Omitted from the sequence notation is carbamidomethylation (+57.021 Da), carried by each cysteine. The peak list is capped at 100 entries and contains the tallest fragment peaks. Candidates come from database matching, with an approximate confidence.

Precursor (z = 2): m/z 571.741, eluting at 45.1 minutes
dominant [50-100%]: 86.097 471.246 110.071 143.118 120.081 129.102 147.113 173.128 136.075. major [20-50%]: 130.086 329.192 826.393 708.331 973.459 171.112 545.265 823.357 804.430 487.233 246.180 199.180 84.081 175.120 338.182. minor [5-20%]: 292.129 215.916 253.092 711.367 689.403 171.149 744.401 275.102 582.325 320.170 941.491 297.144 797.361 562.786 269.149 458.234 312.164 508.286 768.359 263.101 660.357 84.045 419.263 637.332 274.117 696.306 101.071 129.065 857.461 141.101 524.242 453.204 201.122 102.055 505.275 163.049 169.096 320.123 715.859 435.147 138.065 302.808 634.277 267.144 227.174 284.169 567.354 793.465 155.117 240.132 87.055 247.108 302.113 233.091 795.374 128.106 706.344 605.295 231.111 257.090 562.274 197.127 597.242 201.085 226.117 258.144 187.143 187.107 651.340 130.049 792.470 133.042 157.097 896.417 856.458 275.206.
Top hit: [Acetyl]-NYDYSEPGR - 70%; else something else - 30%
Peak assignments: 84.045 -> imm. E-H2O, 87.055 -> imm. N, 102.055 -> imm. E, 129.065 -> a1, 136.075 -> imm. Y, 175.120 -> y1, 292.129 -> a2, 302.113 -> b2-H2O, 312.164 -> y3-NH3, 320.123 -> b2, 329.192 -> y3, 435.147 -> b3, 458.234 -> y4, 545.265 -> y5, 708.331 -> y6, 823.357 -> y7

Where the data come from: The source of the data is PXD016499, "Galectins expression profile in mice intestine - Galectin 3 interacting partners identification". Sample source (organism): Mus musculus. Protease: trypsin. Note that fragmentation was by HCD.